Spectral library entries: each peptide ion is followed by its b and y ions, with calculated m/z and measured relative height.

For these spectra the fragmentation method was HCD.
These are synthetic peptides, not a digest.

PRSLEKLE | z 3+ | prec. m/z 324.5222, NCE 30
254.1611  100 <b2>
341.1932  68 <b3>
148.0604  58 <y1>
583.3198  58 <b5>
454.2773  37 <b4>
711.4148  28 <b6>
389.2395  27 <y3>
261.1445  26 <y2>
171.1002  25 <b3++>
437.7533  19 <y7++>
518.2820  19 <y4>
412.7531  11 <b7++>
127.5842  10 <b2++>
292.1635  9 <b5++>
356.2110  7 <b6++>
227.6423  6 <b4++>
316.1867  4 <y5++>

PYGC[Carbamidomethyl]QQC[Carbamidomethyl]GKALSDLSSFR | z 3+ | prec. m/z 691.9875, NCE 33
907.4196  100 <y16++>
811.3945  93 <y7>
995.5156  83 <y9>
988.9513  77 <y17++>
924.4785  69 <y8>
609.3355  65 <y5>
724.3624  28 <y6>
1180.6321  28 <y11>
261.1234  26 <b2>
496.2514  26 <y4>
1340.6627  22 <y12>
175.1190  21 <y1>
878.9089  17 <y15++>
575.7421  15 <b10++>
318.1448  13 <b3>
798.8936  12 <y14++>
409.2194  11 <y3>
734.2927  11 <b6>
1123.6106  11 <y10>
478.1755  10 <b4>
606.2341  10 <b5>
670.8350  10 <y12++>
1468.7213  9 <y13>
951.3447  7 <b8>
322.1874  6 <y2>
734.8643  6 <y13++>
590.8196  5 <y11++>
733.3136  5 <b13++>
894.3233  4 <b7>
632.2841  3 <b11++>
1079.4397  3 <b9>

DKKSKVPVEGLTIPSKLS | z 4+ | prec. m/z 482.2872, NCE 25
641.8719  100 <b12++>
531.3137  91 <y5>
266.1605  77 <y5++>
591.3481  17 <b11++>
698.4139  14 <b13++>
434.2609  6 <y4>
428.2504  5 <b12+++>
534.8060  5 <b10++>
106.0499  3 <y1>
347.2289  3 <y3>
686.4196  3 <b6>
244.1292  2 <b2>
322.7025  2 <y6++>
506.2953  2 <b9++>
644.3978  2 <y6>

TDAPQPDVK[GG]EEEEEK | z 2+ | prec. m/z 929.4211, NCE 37
1345.6118  100 <y10>
217.0819  71 <b2>
792.3257  38 <y6>
1034.4636  37 <y7>
288.1190  27 <b3>
1133.5321  24 <y8>
673.3095  23 <y10++>
663.2832  22 <y5>
276.1554  16 <y2>
534.2406  15 <y4>
1248.5590  14 <y9>
147.1128  13 <y1>
385.1718  11 <b4>
405.1980  7 <y3>
513.2303  4 <b5>
1570.7231  3 <y12>
725.3101  2 <b7>
785.8652  2 <y12++>